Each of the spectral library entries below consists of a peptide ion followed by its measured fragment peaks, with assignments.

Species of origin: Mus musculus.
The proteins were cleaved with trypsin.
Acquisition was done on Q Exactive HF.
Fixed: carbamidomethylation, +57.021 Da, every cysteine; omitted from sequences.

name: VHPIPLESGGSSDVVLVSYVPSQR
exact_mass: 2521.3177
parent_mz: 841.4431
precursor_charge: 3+
masses: [1474.743, 1375.682, 1276.612, 1238.685, 1148.644, 1123.590, 1048.572, 1028.557, 935.496, 848.050, 837.884, 836.425, 835.739, 832.452, 830.343, 820.061, 814.521, 794.420, 786.449, 777.402, 751.036, 749.395, 737.880, 688.910, 688.346, 679.338, 674.343, 669.522, 638.810, 629.806, 586.328, 559.322, 487.261, 470.234, 469.238, 447.271, 444.223, 431.227, 334.155, 318.144, 316.164, 306.159, 241.023, 237.134, 213.278, 211.144, 185.164, 175.119, 169.096, 143.563, 136.076, 135.859, 129.102, 120.081, 110.071]
heights: [0.09, 0.18, 0.09, 0.06, 0.07, 0.12, 0.30, 0.07, 0.55, 0.07, 0.08, 1.00, 0.07, 0.10, 0.08, 0.11, 0.11, 0.09, 0.08, 0.08, 0.09, 0.58, 0.38, 0.07, 0.63, 0.10, 0.12, 0.07, 0.57, 0.08, 0.24, 0.12, 0.98, 0.09, 0.07, 0.07, 0.12, 0.10, 0.08, 0.20, 0.08, 0.07, 0.07, 0.34, 0.58, 0.11, 0.11, 0.10, 0.10, 0.06, 0.21, 0.06, 0.43, 0.19, 0.11]
label: ["b15", "b14", "b13", null, null, null, "y9", null, "y8", null, null, "y7", null, null, null, null, null, "b16(2+)", "b7", null, null, "y6", "b15(2+)", null, "b14(2+)", "b14-H2O(2+)", null, null, "b13(2+)", "b13-H2O(2+)", "y5", null, "y4", "y4-NH3", null, "b4", null, null, null, null, null, null, null, "b2", null, "int PI", null, "y1", null, null, "imm. Y", null, null, null, "imm. H"]
Conf.: near certain, 99%